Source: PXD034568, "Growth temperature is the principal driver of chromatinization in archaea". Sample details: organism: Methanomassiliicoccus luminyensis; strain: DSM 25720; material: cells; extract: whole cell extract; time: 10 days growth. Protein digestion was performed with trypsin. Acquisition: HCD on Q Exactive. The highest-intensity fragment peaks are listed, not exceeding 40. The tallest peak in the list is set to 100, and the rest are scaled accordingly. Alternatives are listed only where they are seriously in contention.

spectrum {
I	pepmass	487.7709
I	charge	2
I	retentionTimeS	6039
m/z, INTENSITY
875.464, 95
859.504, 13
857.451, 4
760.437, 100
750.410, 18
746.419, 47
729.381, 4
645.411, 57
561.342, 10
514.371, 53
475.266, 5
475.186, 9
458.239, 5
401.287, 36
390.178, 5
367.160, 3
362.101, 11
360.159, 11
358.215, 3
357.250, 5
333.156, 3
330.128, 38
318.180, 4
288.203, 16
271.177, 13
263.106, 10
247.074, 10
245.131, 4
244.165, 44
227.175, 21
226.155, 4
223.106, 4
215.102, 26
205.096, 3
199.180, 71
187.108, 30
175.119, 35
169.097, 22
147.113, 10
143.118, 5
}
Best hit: VDDMLIIR (99%)
Formula: C42H75N11O13S; Theoretical neutral mass: 973.5267 Da; Intensity explained: 74%; Bond coverage: 7 of 7; Protein: Phenylacetate--CoA ligase (MMINT_08610, U5Q2B0); Observed mass: 973.527 Da
Fragment matches: {"y6": 760.437, "y7": 875.464, "internal LI-CO": 199.180, "y5": 645.411, "y4": 514.371, "b3": 330.128, "y3": 401.287, "y1": 175.119, "a2": 187.108, "b2": 215.102, "internal LI": 227.175, "y2": 288.203, "y2-NH3": 271.177, "internal DML": 360.159, "internal DDM": 362.101, "internal DM": 247.074, "internal DDML": 475.186, "internal ML": 245.131, "y7-H2O": 857.451, "internal MLI": 358.215}